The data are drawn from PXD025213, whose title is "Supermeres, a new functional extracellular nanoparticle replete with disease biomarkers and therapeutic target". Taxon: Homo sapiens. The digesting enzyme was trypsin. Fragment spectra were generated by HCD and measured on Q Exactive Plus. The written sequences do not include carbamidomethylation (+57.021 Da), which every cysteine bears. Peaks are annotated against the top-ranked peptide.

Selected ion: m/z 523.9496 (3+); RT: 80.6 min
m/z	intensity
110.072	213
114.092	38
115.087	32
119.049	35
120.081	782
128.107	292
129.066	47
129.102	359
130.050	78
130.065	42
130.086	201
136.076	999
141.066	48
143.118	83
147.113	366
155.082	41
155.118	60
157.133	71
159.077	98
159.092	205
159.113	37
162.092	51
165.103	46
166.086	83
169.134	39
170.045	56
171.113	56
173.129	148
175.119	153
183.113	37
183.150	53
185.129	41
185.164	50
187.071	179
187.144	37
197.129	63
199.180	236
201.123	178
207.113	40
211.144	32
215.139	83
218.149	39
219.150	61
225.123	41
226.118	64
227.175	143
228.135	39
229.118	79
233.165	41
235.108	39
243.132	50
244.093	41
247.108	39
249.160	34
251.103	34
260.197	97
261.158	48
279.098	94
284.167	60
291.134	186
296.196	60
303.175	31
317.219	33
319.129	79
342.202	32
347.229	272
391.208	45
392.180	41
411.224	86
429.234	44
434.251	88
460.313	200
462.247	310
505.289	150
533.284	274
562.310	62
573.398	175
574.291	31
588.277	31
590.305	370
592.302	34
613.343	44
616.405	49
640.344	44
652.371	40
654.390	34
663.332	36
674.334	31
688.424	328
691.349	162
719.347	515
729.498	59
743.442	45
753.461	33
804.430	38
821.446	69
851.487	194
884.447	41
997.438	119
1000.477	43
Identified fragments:
147.113: y1
260.197: y2
347.229: y3
460.313: y4
573.398: y5
688.424: y6
851.487: y7
391.208: b3
462.247: b4
533.284: b5
590.305: b6
719.347: b7
997.438: b9
129.102: y1-H2O
130.086: y1-NH3
434.251: a4
505.289: a5
562.310: a6
691.349: a7
129.066: int. AG
141.066: int. SA-H2O
159.077: int. SA
173.129: int. LS-CO
183.113: int. LS-H2O
187.071: int. GE
199.180: int. IL-CO
201.123: int. LS
207.113: int. FS-CO
227.175: int. IL
229.118: int. DI
235.108: int. FS
251.103: int. YD-CO
279.098: int. YD
342.202: int. DIL
392.180: int. YDI
429.234: int. DILS
120.081: immonium F
136.076: immonium Y
Peptide matches:
#1 RFSAAGEYDILSIK, probability 99%
PTMs: none
Error: +4.5 ppm
Share of listed intensity explained: 67%
Backbone bonds with an ion: 11 of 13
Protein's organism: Homo sapiens
Order taken from the database: R1-S3